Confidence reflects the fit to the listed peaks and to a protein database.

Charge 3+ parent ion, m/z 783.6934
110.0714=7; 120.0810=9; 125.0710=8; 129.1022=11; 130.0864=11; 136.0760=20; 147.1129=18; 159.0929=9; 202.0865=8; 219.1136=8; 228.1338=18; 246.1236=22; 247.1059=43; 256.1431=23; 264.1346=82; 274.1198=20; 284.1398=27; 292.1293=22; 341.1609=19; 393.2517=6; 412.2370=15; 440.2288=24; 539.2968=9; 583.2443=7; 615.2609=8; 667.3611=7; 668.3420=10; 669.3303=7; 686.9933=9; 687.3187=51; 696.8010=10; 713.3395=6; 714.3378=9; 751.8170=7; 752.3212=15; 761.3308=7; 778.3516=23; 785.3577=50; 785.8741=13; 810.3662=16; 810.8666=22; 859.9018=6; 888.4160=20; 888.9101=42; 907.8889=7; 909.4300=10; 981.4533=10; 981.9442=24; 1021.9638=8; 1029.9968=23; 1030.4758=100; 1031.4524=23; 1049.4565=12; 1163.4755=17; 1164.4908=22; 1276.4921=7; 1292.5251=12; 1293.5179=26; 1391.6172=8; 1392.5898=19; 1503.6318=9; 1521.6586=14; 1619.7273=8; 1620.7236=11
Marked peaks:
| m/z | ion |
|---|---|
| 147.11 | y1 |
| 393.25 | y3 |
| 1049.46 | y8 |
| 1163.48 | y9 |
| 1292.53 | y10 |
| 1391.62 | y11 |
| 292.13 | b2 |
| 129.10 | y1-18 |
| 130.09 | y1-17 |
| 751.82 | y12-17^2+ |
| 274.12 | b2-18 |
| 615.26 | b5-17 |
| 713.34 | b6-18 |
| 714.34 | b6-17 |
| 264.13 | a2 |
| 341.16 | int(PWG) |
| 440.23 | int(PWGV) |
| 539.30 | int(PWGVV) |
| 667.36 | int(PWGVVQ) |
| 110.07 | imm. H |
| 120.08 | imm. F |
| 136.08 | imm. Y |
| 159.09 | imm. W |
Top candidate: QYPWGVVQVENEN[+0.9840]HC[+57.0215]DFVK
Probability correct: 70%
Close rivals: QYPWGVVQVEN[+0.9840]ENHC[+57.0215]DFVK - 15%
The doubt is over which residue is modified.

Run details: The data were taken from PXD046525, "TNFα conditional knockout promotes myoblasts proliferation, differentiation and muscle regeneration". The material is from Mus musculus. The protease used was trypsin. Acquisition: HCD on Orbitrap Exploris 480.